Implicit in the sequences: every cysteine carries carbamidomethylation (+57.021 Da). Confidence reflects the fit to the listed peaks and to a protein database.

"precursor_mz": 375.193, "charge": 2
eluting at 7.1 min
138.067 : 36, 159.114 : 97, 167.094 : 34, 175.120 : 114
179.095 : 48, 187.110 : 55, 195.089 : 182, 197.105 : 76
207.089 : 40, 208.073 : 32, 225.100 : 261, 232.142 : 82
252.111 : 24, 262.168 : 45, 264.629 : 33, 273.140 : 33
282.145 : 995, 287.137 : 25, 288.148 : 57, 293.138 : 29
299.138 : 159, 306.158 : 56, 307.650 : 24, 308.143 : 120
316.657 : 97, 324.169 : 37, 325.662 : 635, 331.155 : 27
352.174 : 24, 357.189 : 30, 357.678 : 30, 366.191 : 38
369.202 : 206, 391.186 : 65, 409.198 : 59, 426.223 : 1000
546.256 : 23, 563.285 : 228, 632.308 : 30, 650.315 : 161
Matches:
  VSHGHGR - 0.99
Chemical formula: C30H48N14O9 | Calculated monoisotopic mass: 748.3729 Da | Intensity explained: 85% | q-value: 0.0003 | Protein match: Large ribosomal subunit protein uL15 (LOC113508582, A0A7E5X521) | Stretches of unproven order: none
Identified fragments: 159.11 -> a2; 167.09 -> HG-CO internal; 175.12 -> y1; 187.11 -> b2; 195.09 -> HG internal; 197.11 -> SH-CO internal; 207.09 -> SH-H2O internal; 225.10 -> SH internal; 232.14 -> y2; 252.11 -> GHG internal; 282.15 -> y5++; 306.16 -> b3-H2O; 316.66 -> y6-H2O++; 324.17 -> b3; 325.66 -> y6++; 352.17 -> y3-NH3; 366.19 -> prec-H2O++; 369.20 -> y3; 409.20 -> y4-NH3; 426.22 -> y4; 546.26 -> y5-NH3; 563.29 -> y5; 632.31 -> y6-H2O; 650.32 -> y6

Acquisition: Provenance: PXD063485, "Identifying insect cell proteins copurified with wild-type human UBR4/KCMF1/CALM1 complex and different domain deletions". The material is from Trichoplusia ni. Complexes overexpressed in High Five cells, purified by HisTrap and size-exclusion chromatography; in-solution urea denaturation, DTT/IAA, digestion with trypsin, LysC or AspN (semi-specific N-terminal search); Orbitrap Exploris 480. Experimental condition: strain: High Five cells; material: purified recombinant human UBR4/KCMF1/CALM1 complex with copurified insect proteins; extract: HisTrap affinity and size-exclusion purification. Proteolysis: trypsin. Instrument: Orbitrap Exploris 480, HCD.